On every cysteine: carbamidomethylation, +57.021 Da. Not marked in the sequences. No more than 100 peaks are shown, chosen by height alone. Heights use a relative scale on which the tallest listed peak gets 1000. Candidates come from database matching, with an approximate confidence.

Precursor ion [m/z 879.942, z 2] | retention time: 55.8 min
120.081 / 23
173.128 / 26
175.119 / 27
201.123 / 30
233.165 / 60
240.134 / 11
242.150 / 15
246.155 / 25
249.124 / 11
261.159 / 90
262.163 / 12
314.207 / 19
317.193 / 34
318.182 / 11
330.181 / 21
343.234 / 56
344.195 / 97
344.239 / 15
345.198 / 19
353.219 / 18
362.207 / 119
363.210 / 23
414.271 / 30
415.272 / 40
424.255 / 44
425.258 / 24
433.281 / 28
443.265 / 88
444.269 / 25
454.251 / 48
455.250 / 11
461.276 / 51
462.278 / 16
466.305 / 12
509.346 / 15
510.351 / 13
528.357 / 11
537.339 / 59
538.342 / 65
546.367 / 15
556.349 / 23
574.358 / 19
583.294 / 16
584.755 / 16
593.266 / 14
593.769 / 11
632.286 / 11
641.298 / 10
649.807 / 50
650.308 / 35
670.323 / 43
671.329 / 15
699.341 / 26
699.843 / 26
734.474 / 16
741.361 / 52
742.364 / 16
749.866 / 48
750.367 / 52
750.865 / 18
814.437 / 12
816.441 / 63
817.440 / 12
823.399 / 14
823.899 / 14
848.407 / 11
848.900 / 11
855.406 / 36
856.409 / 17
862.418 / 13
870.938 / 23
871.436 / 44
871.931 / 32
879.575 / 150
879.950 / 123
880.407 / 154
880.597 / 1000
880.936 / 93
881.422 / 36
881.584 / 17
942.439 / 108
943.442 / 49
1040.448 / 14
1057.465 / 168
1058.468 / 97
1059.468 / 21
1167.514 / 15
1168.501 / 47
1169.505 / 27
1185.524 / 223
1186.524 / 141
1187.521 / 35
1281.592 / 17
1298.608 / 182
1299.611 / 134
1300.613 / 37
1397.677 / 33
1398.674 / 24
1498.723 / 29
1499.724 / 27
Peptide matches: {"LFTVLQDSNASEHAAR": "99%"}
Modified residues: none
Chemical formula: C75H119N23O26
Calculated monoisotopic mass: 1757.8697 Da
Backbone bonds with an ion: 15 of 15
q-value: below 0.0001
Protein: ATP synthase gamma chain (atpG, A0A6N2U4B6)
Location: 237-252
Organism: Bacteroides intestinalis
Peak assignments:
175.119 → y(1) +R
246.155 → y(2) +A
317.193 → y(3) +A
454.251 → y(4) +H
583.294 → y(5) +E
670.323 → y(6) +S
741.361 → y(7) +A
855.406 → y(8) +N
942.439 → y(9) +S
1057.465 → y(10) +D
1185.524 → y(11) +Q
593.266 → y(11)^2+
1298.608 → y(12) +L
649.807 → y(12)^2+
1397.677 → y(13) +V
699.341 → y(13)^2+
1498.723 → y(14) +T
749.866 → y(14)^2+
823.399 → y(15)^2+ +F
261.159 → b(2) +LF
362.207 → b(3) +T
461.276 → b(4) +V
574.358 → b(5) +L
1040.448 → y(10)-NH3
1167.514 → y(11)-H2O
1168.501 → y(11)-NH3
584.755 → y(11)-NH3^2+
1281.592 → y(12)-NH3
641.298 → y(12)-NH3^2+
344.195 → b(3)-H2O
443.265 → b(4)-H2O
556.349 → b(5)-H2O
233.165 → a(2)
433.281 → a(4)
546.367 → a(5)
870.938 → precursor-H2O^2+
871.436 → precursor-NH3^2+
173.128 → internal-TV-CO
201.123 → internal-TV
242.150 → internal-LQ
249.124 → internal-FT
314.207 → internal-TVL
120.081 → immonium F
262.163 → b(2) M+1
345.198 → b(3)-H2O M+1
363.210 → b(3) M+1
444.269 → b(4)-H2O M+1
462.278 → b(4) M+1
593.769 → y(11)^2+ M+1
650.308 → y(12)^2+ M+1
671.329 → y(6) M+1
699.843 → y(13)^2+ M+1
742.364 → y(7) M+1
750.367 → y(14)^2+ M+1
750.865 → y(14)^2+ M+2
823.899 → y(15)^2+ M+1
856.409 → y(8) M+1
871.931 → precursor-NH3^2+ M+1
943.442 → y(9) M+1
1058.468 → y(10) M+1
1059.468 → y(10) M+2
1169.505 → y(11)-NH3 M+1
1186.524 → y(11) M+1
1187.521 → y(11) M+2
1299.611 → y(12) M+1
1300.613 → y(12) M+2
1398.674 → y(13) M+1
1499.724 → y(14) M+1

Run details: The proteins were cleaved with trypsin. Tandem mass spectra were obtained on Orbitrap Exploris 480 by means of HCD fragmentation.